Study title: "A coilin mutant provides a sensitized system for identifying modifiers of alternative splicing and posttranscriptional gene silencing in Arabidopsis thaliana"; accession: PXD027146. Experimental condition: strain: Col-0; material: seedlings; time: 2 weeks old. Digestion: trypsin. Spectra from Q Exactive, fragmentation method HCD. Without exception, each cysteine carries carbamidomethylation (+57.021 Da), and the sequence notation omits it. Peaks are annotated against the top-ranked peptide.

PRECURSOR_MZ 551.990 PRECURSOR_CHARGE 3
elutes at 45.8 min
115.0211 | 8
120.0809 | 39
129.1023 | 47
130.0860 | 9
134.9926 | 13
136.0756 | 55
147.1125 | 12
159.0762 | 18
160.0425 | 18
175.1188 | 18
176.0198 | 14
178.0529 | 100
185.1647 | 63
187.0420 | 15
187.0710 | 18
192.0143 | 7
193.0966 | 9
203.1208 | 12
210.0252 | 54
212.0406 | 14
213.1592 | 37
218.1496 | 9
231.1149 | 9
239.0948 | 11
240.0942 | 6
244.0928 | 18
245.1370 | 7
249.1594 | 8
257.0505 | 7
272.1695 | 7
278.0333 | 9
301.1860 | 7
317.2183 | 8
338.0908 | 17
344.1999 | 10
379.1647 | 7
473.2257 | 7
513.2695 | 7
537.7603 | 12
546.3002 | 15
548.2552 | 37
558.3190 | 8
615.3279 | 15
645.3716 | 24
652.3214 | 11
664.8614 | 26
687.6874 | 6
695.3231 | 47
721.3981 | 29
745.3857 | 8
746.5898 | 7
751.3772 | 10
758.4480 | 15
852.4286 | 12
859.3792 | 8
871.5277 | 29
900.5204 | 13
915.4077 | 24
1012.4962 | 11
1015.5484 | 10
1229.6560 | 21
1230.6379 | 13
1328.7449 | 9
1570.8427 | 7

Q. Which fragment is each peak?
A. y1 at 147.1125; y2 at 218.1496; y3 at 317.2183; y8 at 900.5204; y9 at 1015.5484; y11 at 1229.6560; y11++ at 615.3279; y12++ at 664.8614; y13++ at 721.3981; b2 at 213.1592; y1-H2O at 129.1023; y1-NH3 at 130.0860; a2 at 185.1647

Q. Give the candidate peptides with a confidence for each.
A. IVIVDVDENRLAVAK
Estimated probability: 99%